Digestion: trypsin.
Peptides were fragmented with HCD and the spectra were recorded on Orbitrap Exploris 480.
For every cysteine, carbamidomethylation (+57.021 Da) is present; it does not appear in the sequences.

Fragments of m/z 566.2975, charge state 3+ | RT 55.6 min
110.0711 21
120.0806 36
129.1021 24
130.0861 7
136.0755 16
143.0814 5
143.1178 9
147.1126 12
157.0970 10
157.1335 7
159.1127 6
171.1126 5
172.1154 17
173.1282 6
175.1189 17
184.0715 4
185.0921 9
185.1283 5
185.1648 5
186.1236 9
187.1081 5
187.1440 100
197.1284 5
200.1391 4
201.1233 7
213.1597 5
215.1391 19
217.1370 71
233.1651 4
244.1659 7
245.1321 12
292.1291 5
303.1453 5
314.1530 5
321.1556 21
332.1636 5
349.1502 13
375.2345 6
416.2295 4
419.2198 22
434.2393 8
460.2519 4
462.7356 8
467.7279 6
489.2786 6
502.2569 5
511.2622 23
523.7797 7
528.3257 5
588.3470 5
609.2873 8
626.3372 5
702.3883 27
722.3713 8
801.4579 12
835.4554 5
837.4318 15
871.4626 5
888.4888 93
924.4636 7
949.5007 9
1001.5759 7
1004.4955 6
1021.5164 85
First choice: TLGSGFIPSPNHSGGLR (very likely)
Elemental formula: C74H117N23O23 | Monoisotopic mass: 1695.8693 Da | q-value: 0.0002 | Residues the ladder does not order: T1-L2, G3-I7, P10-N11, S13-L16
Marked peaks: 110.0711 (immonium H); 120.0806 (immonium F); 143.1178 (int(LG-CO)); 157.0970 (int(PS-CO)); 171.1126 (int(LG)); 175.1189 (y1); 185.0921 (int(PS)); 187.1440 (a2); 197.1284 (b2-H2O); 215.1391 (b2); 244.1659 (a3); 292.1291 (int(SGF)); 349.1502 (int(GSGF)); 419.2198 (y8++); 462.7356 (y9++); 489.2786 (y5); 502.2569 (y10-H2O++); 511.2622 (y10++); 626.3372 (y6); 722.3713 (y7-H2O); 837.4318 (y8); 924.4636 (y9); 1004.4955 (y10-NH3); 1021.5164 (y10)